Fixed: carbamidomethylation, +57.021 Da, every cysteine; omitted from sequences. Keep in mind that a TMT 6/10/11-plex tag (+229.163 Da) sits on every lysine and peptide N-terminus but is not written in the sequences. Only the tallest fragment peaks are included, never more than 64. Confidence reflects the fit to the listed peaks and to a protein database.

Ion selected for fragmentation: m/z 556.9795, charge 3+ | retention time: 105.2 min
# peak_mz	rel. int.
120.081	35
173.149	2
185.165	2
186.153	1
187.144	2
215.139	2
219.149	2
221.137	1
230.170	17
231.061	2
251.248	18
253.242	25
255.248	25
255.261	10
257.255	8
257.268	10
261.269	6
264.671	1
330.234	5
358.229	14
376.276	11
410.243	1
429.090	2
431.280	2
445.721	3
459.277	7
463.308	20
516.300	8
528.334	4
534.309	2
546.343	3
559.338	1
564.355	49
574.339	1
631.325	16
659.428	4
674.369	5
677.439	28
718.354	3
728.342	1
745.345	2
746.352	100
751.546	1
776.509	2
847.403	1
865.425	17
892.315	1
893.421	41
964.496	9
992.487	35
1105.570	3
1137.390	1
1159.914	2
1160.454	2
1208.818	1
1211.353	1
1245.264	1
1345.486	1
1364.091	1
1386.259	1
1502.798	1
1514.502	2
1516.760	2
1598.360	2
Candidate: QTGN[Deamidated]DFVITSK [secure, 99%]
Modifications: deamidation on N4
Chemical formula: C68[13C]8H123N15[15N]2O24
Monoisotopic mass: 1667.9136 Da
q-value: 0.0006
Protein: Fatty acid-binding protein, liver-type (A0A3Q2GN34)
Protein positions: 43-53
Protein's organism: Cyprinodon variegatus
Measured neutral mass: 1667.917 Da
Peak annotations:
376.276 → y1
463.308 → y2
564.355 → y3
677.439 → y4
776.509 → y5
358.229 → b1
459.277 → b2
516.300 → b3
631.325 → b4
746.352 → b5
893.421 → b6
992.487 → b7
1105.570 → b8
546.343 → y3-H2O
659.428 → y4-H2O
728.342 → b5-H2O
330.234 → a1
431.280 → a2
718.354 → a5
865.425 → a6
964.496 → a7
187.144 → IT-CO internal
215.139 → IT internal
231.061 → N[Deamidated]D internal
120.081 → Imm-F
230.170 → tag ion

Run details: The sample comes from Cyprinodon variegatus. Enzyme used for proteolysis: trypsin. Acquisition was done on LTQ Orbitrap Elite.